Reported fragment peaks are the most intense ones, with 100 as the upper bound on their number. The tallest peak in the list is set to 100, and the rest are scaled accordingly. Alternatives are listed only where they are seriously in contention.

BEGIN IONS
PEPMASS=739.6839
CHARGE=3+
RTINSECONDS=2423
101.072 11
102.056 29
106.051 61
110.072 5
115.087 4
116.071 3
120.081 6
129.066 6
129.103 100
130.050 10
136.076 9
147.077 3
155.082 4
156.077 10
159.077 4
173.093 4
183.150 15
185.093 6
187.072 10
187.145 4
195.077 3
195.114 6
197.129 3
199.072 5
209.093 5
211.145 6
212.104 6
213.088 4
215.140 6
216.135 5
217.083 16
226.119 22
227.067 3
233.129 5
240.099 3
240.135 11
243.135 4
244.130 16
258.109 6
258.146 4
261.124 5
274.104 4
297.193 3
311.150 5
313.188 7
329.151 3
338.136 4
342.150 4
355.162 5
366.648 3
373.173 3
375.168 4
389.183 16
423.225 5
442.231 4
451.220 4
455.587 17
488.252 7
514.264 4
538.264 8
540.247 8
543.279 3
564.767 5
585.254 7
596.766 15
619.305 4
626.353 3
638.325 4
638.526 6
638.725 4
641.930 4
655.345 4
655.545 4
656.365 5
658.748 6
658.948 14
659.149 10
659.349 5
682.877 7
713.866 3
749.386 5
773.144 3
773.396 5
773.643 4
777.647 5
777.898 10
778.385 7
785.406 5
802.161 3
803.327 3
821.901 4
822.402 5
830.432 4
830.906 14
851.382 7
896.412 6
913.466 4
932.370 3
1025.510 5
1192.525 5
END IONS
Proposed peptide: PYQVPSGPAGAPPM(+15.99)PGGPHSYH
Match confidence: highly likely
PTMs: oxidation on M14 | Molecular formula: C100H141N27O29S | Matched intensity: 13% | Bond coverage: 6 of 21 | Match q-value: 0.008 | Order taken from the database: P1-Y2, P5-A11, P12-M14, P15-Y21
Explained peaks: 101.072 is imm. Q; 110.072 is imm. H; 136.076 is imm. Y; 156.077 is y1; 233.129 is a2; 261.124 is b2; 389.183 is b3; 488.252 is b4; 564.767 is y11-CH4SO++; 596.766 is y11++; 851.382 is y8; 1025.510 is b11; 1192.525 is y11

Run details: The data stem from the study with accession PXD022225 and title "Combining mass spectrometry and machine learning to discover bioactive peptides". This one is from Mus musculus. Sample details: material: brain; strain: C57BL/KS; genotype: Lepr db/+; health: lean control; time: age 15 weeks. Protease digestion: not performed. Peptides were fragmented with HCD.